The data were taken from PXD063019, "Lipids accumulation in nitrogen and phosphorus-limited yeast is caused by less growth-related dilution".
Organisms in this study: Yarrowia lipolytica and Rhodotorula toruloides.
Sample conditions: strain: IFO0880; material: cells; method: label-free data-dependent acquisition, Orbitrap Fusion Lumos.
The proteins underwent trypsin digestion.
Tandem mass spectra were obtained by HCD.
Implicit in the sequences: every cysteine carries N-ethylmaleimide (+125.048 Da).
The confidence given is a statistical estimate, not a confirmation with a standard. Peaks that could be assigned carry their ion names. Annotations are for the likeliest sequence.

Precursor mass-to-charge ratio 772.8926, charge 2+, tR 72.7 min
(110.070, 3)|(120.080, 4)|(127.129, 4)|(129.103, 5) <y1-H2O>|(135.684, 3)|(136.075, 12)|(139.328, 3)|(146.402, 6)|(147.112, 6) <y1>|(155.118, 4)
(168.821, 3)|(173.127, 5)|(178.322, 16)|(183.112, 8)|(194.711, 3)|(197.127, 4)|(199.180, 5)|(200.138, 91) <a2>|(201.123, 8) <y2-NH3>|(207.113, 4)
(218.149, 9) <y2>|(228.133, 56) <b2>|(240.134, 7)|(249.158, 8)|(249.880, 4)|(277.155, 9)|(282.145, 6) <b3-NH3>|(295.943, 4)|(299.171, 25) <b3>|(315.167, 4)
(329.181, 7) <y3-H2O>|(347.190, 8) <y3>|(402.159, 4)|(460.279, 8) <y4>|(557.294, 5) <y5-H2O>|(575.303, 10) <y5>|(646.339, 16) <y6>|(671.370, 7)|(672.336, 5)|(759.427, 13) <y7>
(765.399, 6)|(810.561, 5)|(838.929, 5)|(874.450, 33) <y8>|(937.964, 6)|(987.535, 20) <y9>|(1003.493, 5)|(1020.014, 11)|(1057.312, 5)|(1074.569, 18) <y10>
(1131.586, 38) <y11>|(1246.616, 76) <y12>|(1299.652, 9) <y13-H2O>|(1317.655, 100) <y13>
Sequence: NLADGSLDLADLEAK (confident)
PTMs: none
Explained intensity: 75%
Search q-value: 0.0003